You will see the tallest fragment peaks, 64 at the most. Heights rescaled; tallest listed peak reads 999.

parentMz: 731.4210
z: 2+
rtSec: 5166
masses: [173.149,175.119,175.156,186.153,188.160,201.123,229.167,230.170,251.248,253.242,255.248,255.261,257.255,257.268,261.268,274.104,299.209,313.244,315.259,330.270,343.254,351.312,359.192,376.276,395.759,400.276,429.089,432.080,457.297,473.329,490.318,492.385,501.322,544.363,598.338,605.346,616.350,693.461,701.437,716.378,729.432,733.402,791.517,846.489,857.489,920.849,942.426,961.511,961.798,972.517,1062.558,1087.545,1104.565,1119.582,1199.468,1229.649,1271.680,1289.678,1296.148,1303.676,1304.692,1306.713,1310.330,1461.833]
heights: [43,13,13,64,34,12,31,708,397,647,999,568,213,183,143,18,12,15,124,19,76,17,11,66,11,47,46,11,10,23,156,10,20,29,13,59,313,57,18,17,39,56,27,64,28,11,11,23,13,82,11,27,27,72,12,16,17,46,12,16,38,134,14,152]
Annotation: 376.276: y1+, 490.318: y2+, 605.346: y3+, 733.402: y4+, 846.489: y5+, 961.511: y6+, 1062.558: y7+, 1119.582: y8+, 343.254: b1+, 400.276: b2+, 501.322: b3+, 616.350: b4+, 729.432: b5+, 857.489: b6+, 972.517: b7+, 716.378: y4-NH3+, 598.338: b4-H2O+, 315.259: a1+, 473.329: a3+, 701.437: a5+, 1461.833: precursor+, 274.104: int(GTD), 230.170: intact tag
Best candidate: [+229.1629]-IGTDIQDNK[+229.1629]
Probability correct: 99%
Modified residues: a TMT 6/10/11-plex tag on the N-terminus and a TMT 6/10/11-plex tag on K9; Chemical formula: C57[13C]8H110N14[15N]2O21; Calculated monoisotopic mass: 1460.8241 Da; Matched intensity: 35%; Precursor neutral mass: 1460.827 Da

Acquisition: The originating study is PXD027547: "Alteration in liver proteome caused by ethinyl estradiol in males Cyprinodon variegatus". The sample was taken from Cyprinodon variegatus. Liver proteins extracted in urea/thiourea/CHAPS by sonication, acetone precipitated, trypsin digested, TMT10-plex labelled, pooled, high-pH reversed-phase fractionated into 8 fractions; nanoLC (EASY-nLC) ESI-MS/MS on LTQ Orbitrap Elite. Recorded for this sample: run type: fraction series; material: liver; sex: male; TMT mix: 5 ethinyl estradiol 100 ng/L pools and 5 solvent control (DMSO) pools; time: 7 days exposure. Digestion of the proteins employed trypsin. The data come from LTQ Orbitrap Elite.